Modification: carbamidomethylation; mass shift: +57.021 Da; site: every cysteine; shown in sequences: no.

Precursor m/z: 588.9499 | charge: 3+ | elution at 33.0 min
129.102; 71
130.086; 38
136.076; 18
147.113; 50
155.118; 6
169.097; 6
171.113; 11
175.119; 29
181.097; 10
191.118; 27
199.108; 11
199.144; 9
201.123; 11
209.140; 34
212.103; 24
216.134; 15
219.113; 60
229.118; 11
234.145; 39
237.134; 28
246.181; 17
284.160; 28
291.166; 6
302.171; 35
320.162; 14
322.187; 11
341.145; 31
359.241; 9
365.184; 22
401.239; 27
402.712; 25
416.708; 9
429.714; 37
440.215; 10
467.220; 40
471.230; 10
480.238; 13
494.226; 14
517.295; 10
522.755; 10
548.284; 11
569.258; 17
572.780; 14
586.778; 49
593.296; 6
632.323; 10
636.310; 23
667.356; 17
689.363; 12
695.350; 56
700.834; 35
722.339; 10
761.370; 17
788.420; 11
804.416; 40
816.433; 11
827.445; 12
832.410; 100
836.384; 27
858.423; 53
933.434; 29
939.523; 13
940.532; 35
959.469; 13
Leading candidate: YREVFHPNEVEMSK
Estimated probability: 0.99
Modified residues: none | Error: -1.3 ppm | Cleavages seen: 10 of 13 | From protein: Glycine--tRNA ligase alpha subunit (glyQ, Q1D7S0) | Position in protein: 185-198 | Precursor neutral mass: 1763.828 Da | Residues whose order the peaks leave open: Y1-V4
Annotated peaks: 147.113: y1 | 234.145: y2 | 365.184: y3 | 494.226: y4 | 593.296: y5 | 722.339: y6 | 836.384: y7 | 933.434: y8 | 467.220: y8++ | 548.284: b4 | 695.350: b5 | 832.410: b6 | 416.708: b6++ | 586.778: b9++ | 636.310: b10++ | 700.834: b11++ | 129.102: y1-H2O | 130.086: y1-NH3 | 216.134: y2-H2O | 667.356: a5 | 804.416: a6 | 341.145: internal PNE | 440.215: internal PNEV | 569.258: internal PNEVE | 136.076: Y immonium

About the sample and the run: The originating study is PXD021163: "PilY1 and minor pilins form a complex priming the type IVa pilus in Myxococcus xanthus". The sample was taken from Myxococcus xanthus DK 1622. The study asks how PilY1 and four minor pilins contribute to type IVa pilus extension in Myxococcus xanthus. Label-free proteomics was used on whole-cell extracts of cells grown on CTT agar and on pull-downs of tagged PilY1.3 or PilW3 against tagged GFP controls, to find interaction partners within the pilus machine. Recorded for this sample: strain: DK1622 derivative. Proteins were proteolysed with trypsin. Source instrument: Q Exactive.